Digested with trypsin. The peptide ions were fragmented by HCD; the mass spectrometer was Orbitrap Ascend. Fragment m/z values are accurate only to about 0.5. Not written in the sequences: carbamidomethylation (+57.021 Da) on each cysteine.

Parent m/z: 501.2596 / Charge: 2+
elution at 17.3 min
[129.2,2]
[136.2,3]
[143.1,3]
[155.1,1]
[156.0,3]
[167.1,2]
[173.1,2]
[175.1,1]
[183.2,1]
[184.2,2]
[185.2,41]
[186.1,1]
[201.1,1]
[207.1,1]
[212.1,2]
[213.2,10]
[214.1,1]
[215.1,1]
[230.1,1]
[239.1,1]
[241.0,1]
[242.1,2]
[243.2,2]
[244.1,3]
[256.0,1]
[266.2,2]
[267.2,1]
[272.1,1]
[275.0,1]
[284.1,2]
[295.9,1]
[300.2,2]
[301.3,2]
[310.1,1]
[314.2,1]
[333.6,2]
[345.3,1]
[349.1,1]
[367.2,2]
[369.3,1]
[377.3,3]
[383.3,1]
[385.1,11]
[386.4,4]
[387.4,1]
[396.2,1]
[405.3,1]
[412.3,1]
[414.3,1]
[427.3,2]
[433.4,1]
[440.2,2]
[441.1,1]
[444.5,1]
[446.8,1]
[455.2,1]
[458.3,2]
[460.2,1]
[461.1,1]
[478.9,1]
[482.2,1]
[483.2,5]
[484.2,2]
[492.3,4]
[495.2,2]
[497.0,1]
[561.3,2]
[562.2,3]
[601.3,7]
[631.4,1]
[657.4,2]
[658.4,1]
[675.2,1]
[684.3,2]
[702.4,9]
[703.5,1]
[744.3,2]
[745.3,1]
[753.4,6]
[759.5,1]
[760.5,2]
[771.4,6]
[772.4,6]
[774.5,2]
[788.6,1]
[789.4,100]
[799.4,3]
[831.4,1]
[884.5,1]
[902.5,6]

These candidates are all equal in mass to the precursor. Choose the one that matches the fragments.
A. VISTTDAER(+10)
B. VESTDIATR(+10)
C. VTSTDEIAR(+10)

Option A: VISTTDAER(+10). Count of matched b and y ions: 10 for A, 3 for B and 5 for C.

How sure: 0.99
Fragment matches: 185.2: y1+ or a2+, 213.2: b2+, 301.3: y5++, 385.1: y3+, 483.2: y4-NH3+, 492.3: precursor-H2O++, 601.3: y5+, 702.4: y6+, 703.5: y6+ isotope, 771.4: y7-H2O+, 789.4: y7+, 799.4: b8-H2O+, 902.5: y8+